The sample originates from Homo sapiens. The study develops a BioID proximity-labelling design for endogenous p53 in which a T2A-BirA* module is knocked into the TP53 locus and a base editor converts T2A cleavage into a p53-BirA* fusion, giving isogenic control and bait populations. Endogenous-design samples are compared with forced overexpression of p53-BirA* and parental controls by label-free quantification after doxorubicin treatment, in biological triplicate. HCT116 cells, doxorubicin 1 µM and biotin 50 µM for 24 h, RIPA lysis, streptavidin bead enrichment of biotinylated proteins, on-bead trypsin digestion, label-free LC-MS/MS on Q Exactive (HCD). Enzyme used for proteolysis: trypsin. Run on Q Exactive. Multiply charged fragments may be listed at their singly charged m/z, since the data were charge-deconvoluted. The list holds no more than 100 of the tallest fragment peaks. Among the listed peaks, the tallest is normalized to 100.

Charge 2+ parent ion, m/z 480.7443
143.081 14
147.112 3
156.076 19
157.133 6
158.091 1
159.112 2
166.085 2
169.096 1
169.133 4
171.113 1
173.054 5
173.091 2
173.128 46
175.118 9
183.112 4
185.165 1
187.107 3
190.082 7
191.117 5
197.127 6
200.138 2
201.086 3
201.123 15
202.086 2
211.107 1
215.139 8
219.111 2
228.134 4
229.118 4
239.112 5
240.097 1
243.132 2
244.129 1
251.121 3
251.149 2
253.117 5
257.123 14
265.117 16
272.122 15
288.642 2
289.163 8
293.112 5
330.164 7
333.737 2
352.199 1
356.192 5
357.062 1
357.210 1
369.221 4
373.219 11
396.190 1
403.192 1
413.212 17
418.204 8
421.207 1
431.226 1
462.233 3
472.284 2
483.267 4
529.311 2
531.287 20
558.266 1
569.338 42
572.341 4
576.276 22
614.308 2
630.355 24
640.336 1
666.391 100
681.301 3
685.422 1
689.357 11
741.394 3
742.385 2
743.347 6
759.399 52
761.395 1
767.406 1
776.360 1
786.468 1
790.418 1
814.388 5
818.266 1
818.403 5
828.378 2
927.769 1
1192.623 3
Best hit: AAEIYGVTH - high
PTMs: none; Molecular formula: C43H65N11O14; Calculated mass: 959.4712 Da; Bond coverage: 7 of 8; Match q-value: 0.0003; Precursor neutral mass: 959.474 Da; Order not shown by the fragments: none
Assignments: 576.28 y5; 156.08 y1; 413.21 y4; 272.12 b3; 143.08 b2; 257.12 y2; 689.36 y6; 818.40 y7; 356.19 y3; 239.11 y2-18; 288.64 y5^2; 558.27 y5-18; 421.21 internal YGVT; 244.13 a3